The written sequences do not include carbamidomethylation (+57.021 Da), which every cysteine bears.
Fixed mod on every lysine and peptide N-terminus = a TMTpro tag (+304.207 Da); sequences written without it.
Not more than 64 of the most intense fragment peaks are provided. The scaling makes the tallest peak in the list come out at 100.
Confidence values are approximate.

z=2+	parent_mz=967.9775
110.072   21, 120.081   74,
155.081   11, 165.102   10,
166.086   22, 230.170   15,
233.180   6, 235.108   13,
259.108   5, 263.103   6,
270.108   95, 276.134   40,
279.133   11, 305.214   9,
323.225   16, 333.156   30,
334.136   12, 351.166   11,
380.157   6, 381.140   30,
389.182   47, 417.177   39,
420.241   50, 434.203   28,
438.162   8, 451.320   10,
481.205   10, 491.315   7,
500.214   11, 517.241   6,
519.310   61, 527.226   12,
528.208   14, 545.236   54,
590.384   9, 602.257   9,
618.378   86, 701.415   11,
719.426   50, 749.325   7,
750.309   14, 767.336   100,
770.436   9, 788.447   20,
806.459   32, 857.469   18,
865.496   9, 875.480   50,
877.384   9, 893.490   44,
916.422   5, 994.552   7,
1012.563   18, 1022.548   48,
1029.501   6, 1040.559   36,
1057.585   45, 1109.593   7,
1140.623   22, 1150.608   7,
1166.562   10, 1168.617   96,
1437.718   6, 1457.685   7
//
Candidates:
1. DVVTSSFQPGDFQGF [secure, 99%]
Explained intensity: 77%
Bond coverage: 11 of 14
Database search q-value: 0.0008
Observed mass: 1933.940 Da
Peptide ends: one end was not made by the enzyme
Order not shown by the fragments: P9-D11, Q13-G14
Fragment assignments:
F immonium 120.08
internal PG 155.08
y1 166.09
internal SF 235.11
internal DF 263.10
internal PGD 270.11
internal FQ 276.13
tag ion 305.21
y3-H2O 333.16
y3-NH3 334.14
y3 351.17
internal PGDF 417.18
b1 420.24
y4-NH3 481.21
a2 491.32
b2 519.31
internal PGDFQ 545.24
a3 590.38
internal PGDFQG 602.26
b3 618.38
b4-H2O 701.42
b4 719.43
y7-H2O 749.33
y7-NH3 750.31
y7 767.34
b5-H2O 788.45
b5 806.46
a6 865.50
b6-H2O 875.48
y8-H2O 877.38
b6 893.49
a7 1012.56
b7-H2O 1022.55
b7 1040.56
a8 1140.62
b8-H2O 1150.61
b8 1168.62
b11 1437.72

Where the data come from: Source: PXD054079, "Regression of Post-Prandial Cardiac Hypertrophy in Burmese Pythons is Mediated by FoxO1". Species sampled: Python bivittatus. Sample conditions: material: heart ventricle tissue; mixed: pooled feeding timepoints (TMT multiplex). Protease for the digest: trypsin. For these measurements the instrument was Q Exactive HF-X. Processing: isotope clusters collapsed and converted to charge 1; other peaks left as measured.